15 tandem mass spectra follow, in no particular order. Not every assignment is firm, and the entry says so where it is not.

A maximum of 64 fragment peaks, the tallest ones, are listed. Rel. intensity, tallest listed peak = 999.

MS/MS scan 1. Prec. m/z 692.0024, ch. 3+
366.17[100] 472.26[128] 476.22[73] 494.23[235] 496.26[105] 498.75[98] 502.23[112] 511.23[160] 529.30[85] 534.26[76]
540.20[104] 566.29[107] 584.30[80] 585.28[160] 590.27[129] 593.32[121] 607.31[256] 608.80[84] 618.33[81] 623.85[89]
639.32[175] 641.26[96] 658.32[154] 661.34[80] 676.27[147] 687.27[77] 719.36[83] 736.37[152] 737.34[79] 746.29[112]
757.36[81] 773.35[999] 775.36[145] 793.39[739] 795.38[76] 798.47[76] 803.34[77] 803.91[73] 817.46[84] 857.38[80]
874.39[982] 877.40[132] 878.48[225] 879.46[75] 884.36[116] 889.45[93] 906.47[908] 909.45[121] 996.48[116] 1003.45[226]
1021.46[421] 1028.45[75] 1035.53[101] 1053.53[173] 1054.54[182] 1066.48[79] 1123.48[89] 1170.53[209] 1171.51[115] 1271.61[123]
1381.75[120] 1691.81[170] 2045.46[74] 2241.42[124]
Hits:
1. N(deam)HLQLEGLFFTN(deam)GEHTSK | 98%
Matched peaks: y(7) (773.35); y(8) (874.39); b(8) (906.47); b(7) (793.39); y(9) (1021.46); b(5) (607.31); b(4) (494.23); y(9)-H2O (1003.45); a(8) (878.48); b(9) (1053.53); y(15)-NH3 (1691.81); y(9)++ (511.23); y(6) (658.32); b(6) (736.37); b(7)-H2O (775.36); y(4) (472.26); y(9)-H2O++ (502.23); b(9)-H2O (1035.53); b(3) (366.17); b(8)-NH3 (889.45); y(8)-NH3 (857.38); b(4)-H2O (476.22)

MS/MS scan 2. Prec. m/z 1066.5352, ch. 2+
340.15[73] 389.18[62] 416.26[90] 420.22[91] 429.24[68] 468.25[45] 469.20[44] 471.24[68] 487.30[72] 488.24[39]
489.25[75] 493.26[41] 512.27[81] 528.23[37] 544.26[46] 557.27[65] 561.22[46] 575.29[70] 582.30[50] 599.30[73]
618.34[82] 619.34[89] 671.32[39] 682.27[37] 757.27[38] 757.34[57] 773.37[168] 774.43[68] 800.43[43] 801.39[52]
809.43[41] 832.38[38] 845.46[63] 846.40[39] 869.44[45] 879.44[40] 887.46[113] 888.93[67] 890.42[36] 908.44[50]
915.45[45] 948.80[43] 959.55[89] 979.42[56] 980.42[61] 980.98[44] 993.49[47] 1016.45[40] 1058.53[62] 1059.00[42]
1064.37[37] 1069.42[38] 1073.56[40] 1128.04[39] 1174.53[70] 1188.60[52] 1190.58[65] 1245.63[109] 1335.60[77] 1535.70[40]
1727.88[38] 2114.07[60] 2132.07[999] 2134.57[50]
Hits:
1. VIESTQDLGN(deam)DLAGVMALQR isolated at M+1 | 90%
Matched peaks: b(7) (773.37); y(12) (1245.63); y(3) (416.26); y(5) isotope (619.34); y(5) (618.34); b(5)-H2O (512.27); y(4) (487.30); y(7) (774.43); b(4) (429.24); y(8) (845.46); y(15)++ (801.39); y(11) (1188.60); b(8)-NH3 (869.44); y(10) (1073.56)

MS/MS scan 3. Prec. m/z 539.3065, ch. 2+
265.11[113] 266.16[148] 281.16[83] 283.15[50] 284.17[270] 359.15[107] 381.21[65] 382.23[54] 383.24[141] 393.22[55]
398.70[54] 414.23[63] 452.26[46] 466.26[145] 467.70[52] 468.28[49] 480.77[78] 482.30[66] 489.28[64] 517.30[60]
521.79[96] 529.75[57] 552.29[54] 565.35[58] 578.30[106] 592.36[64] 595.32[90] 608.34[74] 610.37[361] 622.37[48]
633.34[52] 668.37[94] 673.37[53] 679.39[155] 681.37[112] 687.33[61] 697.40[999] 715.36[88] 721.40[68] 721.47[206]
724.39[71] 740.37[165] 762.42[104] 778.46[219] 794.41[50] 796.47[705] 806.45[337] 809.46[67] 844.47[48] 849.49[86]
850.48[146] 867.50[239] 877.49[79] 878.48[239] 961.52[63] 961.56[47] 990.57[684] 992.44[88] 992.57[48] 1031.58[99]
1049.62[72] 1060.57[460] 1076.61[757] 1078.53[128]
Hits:
1. N(-nh3)LAVSQVVHK | 75%
Matched peaks: y(6) (697.40); y(7) (796.47); y(5) (610.37); y(2) (284.17); y(8) (867.50); y(7)-H2O (778.46); y(6)-H2O (679.39); y(2)-H2O (266.16); y(8)-NH3 (850.48); y(3) (383.24); b(3)-NH3 (265.11); b(6)-H2O (578.30); y(8)-H2O (849.49); y(4) (482.30); b(4) (381.21); int VSQV (414.23)

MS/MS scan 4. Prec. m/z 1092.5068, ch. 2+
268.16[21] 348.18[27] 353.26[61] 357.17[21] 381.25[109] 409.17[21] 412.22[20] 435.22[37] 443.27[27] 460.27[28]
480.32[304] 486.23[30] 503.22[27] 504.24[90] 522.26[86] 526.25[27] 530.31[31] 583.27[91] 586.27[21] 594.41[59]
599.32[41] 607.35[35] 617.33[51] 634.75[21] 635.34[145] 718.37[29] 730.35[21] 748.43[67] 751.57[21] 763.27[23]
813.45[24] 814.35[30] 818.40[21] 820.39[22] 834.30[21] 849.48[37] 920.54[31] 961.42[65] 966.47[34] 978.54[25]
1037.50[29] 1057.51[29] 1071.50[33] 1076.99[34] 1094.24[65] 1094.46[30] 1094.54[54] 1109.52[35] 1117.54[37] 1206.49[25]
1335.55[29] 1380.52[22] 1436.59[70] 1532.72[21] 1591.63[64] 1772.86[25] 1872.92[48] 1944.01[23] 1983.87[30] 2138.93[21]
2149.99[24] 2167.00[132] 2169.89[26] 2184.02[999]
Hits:
1. LSSSFIITQ(deam)NMFC(cam)AGYDTK | 80%
2. LSSSFIITQN(deam)MFC(cam)AGYDTK | 20%
The site of the modification is ambiguous.
Matched peaks (first sequence): p (2184.02); b(6) (635.34); y(5) (583.27); b(5)-H2O (504.24); b(5) (522.26); y(12) (1436.59); b(7) (748.43); y(8) (961.42); b(6)-H2O (617.33); b(8) (849.48); a(6) (607.35); y(17) (1983.87); y(7) (814.35); y(11) (1335.55); y(4) (526.25); y(10) (1206.49); int SSSF (409.17); b(4)-H2O (357.17)

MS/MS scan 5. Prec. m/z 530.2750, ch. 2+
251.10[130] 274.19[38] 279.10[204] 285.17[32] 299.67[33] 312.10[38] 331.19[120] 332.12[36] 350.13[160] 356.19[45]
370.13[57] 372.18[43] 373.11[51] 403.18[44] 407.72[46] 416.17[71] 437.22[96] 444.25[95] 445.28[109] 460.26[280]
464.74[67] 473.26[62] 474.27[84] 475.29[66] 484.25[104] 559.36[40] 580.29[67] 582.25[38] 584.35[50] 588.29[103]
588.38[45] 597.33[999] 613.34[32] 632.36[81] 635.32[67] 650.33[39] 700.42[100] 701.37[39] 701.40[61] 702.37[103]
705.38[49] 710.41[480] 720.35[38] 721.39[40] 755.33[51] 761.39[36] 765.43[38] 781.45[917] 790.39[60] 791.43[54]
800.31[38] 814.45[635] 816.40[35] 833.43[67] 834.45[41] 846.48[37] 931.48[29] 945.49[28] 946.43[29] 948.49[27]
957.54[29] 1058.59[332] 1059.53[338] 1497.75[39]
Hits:
1. QQVQLLAEM | 90%
Matched peaks: b(5) (597.33); b(7) (781.45); b(6) (710.41); p (1059.53); y(2) (279.10); y(3) (350.13); b(3) (356.19); y(3)-H2O (332.12); y(8) (931.48)

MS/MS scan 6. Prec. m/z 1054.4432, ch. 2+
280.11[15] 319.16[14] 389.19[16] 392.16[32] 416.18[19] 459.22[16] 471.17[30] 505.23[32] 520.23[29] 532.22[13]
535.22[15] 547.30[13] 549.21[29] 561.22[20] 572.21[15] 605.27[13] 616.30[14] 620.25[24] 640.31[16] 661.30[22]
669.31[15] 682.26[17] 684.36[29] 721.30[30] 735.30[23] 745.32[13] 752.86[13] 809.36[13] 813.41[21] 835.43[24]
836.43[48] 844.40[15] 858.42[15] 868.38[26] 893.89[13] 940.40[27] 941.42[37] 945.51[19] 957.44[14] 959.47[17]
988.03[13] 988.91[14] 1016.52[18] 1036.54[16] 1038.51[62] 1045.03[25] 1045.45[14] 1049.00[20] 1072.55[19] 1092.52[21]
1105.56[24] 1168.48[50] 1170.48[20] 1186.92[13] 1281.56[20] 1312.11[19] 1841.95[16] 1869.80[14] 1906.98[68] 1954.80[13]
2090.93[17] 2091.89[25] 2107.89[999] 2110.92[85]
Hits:
1. MPYQC(cam)FIN(deam)GQFTDADDGK | 80%
2. MPYQC(cam)FINGQ(deam)FTDADDGK | 5%
The site of the modification is ambiguous.
Matched peaks (first sequence): y(11) (1168.48); b(3) (392.16); y(5) (505.23); y(7) (721.30); b(4) (520.23); b(7) (940.40); y(8) (868.38); y(6) (620.25); y(12) (1281.56); y(4)-H2O (416.18); p-H2O++ (1045.45); y(3) (319.16); y(17)++ (988.91)

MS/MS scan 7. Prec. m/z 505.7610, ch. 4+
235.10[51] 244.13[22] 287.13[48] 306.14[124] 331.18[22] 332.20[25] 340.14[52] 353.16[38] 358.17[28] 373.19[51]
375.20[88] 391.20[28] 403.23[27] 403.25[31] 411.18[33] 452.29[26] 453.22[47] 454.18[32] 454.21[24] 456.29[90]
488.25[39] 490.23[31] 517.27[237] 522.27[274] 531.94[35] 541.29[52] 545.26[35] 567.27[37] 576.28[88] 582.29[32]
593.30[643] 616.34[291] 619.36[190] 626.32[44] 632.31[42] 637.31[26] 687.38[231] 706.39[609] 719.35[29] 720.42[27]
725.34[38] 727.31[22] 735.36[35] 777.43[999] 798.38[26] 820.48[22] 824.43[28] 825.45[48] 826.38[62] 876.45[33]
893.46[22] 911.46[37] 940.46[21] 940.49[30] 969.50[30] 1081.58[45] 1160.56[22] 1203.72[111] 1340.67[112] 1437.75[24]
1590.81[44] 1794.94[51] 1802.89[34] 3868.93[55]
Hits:
1. INMAHLC(cam)VIGSHAVN(deam)GVAR | 90%
Matched peaks: y(6) (616.34); y(5) (517.27); y(7) (687.38); y(13) (1340.67); y(11)++ (541.29); y(11) (1081.58); y(15) (1590.81); b(5) (567.27); y(9) (911.46); y(8) (824.43); a(3) (331.18); y(9)-H2O (893.46)

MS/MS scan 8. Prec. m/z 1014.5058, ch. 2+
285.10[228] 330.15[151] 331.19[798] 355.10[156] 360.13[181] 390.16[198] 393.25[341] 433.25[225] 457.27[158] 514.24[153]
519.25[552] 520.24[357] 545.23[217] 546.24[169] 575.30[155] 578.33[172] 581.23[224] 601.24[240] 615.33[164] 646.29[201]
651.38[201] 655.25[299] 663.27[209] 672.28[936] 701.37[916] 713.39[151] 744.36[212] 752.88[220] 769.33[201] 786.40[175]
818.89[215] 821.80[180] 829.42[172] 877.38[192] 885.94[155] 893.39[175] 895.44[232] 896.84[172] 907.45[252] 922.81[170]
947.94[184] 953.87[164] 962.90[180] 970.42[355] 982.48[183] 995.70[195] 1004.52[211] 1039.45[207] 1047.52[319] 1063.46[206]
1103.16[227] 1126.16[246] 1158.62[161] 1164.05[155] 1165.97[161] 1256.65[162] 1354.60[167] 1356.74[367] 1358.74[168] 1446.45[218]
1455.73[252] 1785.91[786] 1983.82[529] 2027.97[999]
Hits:
1. GGQPC(cam)TAPLVAFQPC(cam)IPSK | 90%
Matched peaks: b(7) (672.28); y(6) (701.37); y(3) (331.19); y(16) (1785.91); y(12) (1356.74); y(9) (1047.52); b(7)-NH3 (655.25); b(6) (601.24); b(8) (769.33); y(7) (829.42)

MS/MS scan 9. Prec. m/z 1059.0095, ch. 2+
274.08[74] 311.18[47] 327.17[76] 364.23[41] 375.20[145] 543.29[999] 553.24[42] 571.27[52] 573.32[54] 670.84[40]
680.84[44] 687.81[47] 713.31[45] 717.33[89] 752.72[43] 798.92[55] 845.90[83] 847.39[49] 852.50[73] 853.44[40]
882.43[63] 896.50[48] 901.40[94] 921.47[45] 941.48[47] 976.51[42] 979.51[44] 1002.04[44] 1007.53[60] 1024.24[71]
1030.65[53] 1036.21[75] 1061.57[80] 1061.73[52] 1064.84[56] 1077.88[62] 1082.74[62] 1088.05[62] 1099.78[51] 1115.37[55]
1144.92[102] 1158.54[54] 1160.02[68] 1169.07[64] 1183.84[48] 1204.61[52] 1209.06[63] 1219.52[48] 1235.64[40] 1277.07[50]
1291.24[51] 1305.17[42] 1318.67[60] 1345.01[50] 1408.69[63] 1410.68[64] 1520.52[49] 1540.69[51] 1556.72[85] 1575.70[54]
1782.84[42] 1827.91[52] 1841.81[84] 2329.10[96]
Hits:
1. GSNMFNHLSAVSESIPALGW | 85%
Matched peaks: y(5) (543.29); y(3) (375.20); b(8) (901.40); b(15)-H2O (1556.72); b(11) (1158.54); y(9)-H2O (941.48); b(13)++ (687.81)

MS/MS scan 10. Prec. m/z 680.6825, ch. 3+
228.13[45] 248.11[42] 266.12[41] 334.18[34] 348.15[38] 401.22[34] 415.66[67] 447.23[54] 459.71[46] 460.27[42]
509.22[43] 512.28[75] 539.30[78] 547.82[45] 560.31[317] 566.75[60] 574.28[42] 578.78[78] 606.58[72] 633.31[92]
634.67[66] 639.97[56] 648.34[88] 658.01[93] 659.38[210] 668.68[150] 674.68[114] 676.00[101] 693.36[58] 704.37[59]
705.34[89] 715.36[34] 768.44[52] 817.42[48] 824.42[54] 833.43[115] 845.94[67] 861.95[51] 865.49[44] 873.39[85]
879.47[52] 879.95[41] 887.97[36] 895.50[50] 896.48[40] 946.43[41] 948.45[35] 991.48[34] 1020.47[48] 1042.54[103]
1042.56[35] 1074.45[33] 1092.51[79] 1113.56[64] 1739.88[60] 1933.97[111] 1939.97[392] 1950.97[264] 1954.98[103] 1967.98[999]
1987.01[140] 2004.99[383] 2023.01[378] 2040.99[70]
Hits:
1. QHGPNVC(cam)AVQK(hex)VIGTNR | 30%
Matched peaks: y(5) (560.31); y(6) (659.38); p-H2O+++ (674.68); b(6) (633.31); y(8)++ (539.30); y(11)++ (704.37); y(4) (447.23); b(14)-NH3++ (817.42); b(2)-H2O (248.11); b(9)-NH3 (946.43); b(2) (266.12); y(15)++ (887.97)

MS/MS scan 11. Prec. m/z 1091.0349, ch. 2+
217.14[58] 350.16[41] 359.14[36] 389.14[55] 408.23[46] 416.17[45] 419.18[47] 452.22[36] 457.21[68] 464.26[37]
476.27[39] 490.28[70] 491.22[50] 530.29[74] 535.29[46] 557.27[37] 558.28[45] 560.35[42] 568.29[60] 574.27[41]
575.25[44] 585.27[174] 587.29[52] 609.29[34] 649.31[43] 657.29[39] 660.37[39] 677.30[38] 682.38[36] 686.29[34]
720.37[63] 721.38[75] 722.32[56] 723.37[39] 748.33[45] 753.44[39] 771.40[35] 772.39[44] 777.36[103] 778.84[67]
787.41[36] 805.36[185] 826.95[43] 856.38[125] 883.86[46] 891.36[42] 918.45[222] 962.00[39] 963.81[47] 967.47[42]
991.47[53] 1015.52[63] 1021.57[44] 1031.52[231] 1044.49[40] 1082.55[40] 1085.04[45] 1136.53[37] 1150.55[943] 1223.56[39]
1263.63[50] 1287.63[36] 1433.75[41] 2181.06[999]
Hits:
1. PVMEQYGLIPEEDIC(cam)FIK | 90%
Matched peaks: p (2181.06); y(9) (1150.55); b(9) (1031.52); b(8) (918.45); b(7) (805.36); b(5) (585.27); a(7) (777.36); b(4) (457.21); y(10) (1263.63); b(6) (748.33); y(12) (1433.75)

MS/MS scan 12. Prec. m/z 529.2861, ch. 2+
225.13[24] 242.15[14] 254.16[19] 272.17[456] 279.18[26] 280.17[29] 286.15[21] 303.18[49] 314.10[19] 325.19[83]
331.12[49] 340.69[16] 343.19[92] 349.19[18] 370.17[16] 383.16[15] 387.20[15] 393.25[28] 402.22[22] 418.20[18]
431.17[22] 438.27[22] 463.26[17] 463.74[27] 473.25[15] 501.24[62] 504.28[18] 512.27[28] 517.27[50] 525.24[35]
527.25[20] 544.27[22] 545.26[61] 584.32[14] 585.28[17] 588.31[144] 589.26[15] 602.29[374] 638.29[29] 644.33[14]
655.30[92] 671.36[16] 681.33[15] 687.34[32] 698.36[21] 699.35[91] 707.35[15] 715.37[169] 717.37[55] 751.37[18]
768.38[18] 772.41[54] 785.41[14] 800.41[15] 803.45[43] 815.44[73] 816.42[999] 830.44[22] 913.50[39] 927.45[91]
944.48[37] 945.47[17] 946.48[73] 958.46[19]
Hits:
1. LQTITNDPR | 99%
Matched peaks: y(7) (816.42); y(2) (272.17); y(5) (602.29); y(6) (715.37); b(3) (343.19); y(8)-NH3 (927.45); b(3)-H2O (325.19); y(4) (501.24); int TND (331.12); y(8) (944.48); y(8)-H2O++ (463.74); b(4)-H2O (438.27); y(2)-H2O (254.16); y(6)-H2O++ (349.19); b(7)-H2O (768.38); b(6) (671.36); y(3)-NH3 (370.17); y(3) (387.20); b(2) (242.15)

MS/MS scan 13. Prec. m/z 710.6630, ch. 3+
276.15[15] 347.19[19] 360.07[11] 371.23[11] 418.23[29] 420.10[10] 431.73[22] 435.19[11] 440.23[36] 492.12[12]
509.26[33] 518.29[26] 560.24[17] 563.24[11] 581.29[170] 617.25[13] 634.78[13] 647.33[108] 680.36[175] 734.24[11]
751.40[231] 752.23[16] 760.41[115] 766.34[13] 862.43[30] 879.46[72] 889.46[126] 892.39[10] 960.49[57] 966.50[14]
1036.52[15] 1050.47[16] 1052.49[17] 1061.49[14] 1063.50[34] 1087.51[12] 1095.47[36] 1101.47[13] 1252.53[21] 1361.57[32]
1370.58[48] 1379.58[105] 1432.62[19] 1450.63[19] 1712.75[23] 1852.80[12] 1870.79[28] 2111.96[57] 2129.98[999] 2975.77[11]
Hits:
1. IGGSERC(triox)PRC(cam)SQAVYAAEK | 35%
Matched peaks: p (2129.98); y(7) (751.40); y(6) (680.36); y(5) (581.29); b(12) (1379.58); y(8) (879.46); y(8)++ (440.23); b(12)-H2O (1361.57); y(8)-NH3 (862.43); y(4) (418.23); b(15) (1712.75); y(8)-NH3++ (431.73); y(3) (347.19); b(13)-H2O (1432.62); b(13) (1450.63); y(2) (276.15); y(9) (966.50); b(11)-H2O++ (617.25); b(14)-H2O++ (766.34); int YAAE (435.19); b(16)++ (892.39)

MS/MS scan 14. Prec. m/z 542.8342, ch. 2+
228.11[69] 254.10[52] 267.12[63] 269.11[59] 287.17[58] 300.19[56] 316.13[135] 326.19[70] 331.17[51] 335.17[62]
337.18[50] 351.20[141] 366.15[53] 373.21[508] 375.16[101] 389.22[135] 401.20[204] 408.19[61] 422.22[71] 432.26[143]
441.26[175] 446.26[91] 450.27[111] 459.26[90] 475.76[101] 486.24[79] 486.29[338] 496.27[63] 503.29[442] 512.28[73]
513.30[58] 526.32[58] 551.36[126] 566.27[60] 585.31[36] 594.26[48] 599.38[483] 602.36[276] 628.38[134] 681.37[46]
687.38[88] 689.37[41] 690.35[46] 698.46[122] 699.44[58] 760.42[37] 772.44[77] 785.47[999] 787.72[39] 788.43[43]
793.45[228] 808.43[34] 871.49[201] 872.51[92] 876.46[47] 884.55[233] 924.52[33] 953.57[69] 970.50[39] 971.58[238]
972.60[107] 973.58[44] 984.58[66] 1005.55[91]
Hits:
1. LSVSVLLPEK | 99%
Matched peaks: y(7) (785.47); y(3) (373.21); b(6) (599.38); b(5) (486.29); y(9) (971.58); y(8) (884.55); y(6) (698.46); y(9)-H2O (953.57); b(3) (300.19)

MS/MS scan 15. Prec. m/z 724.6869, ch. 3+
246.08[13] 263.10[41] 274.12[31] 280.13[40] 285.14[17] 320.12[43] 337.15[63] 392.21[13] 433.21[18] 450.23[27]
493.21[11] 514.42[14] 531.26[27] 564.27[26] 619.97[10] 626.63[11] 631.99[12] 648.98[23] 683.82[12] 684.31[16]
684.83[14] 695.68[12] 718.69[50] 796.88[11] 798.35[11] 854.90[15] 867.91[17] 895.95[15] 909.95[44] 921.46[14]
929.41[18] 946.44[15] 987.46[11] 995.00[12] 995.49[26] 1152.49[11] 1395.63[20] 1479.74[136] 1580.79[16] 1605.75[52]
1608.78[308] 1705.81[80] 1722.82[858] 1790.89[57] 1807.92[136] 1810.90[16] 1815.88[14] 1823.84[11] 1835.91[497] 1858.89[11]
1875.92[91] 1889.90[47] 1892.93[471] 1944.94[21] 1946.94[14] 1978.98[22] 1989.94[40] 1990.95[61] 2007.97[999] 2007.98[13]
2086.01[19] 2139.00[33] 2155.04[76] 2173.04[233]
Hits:
1. KINESTQNWHQLENIGNF | 80%
Matched peaks: b(14) (1722.82); b(15) (1835.91); b(16) (1892.93); b(13) (1608.78); a(15) (1807.92); b(12) (1479.74); b(16)-NH3 (1875.92); b(14)-NH3 (1705.81); y(3) (337.15); b(17)-NH3 isotope (1990.95); p-H2O+++ (718.69); b(15)-NH3++ (909.95); y(3)-NH3 (320.12); y(2)-NH3 (263.10); b(17)-NH3 (1989.94); y(2) (280.13); y(4) (450.23); b(17)-NH3++ (995.49); y(5) (564.27); y(4)-NH3 (433.21); b(7)-H2O++ (392.21); b(11)++ (683.82)

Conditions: Derived from Homo sapiens. Protease: trypsin. Recorded on timsTOF Pro. Fragment m/z values are singly charged equivalents where a charge could be assigned, and as recorded otherwise.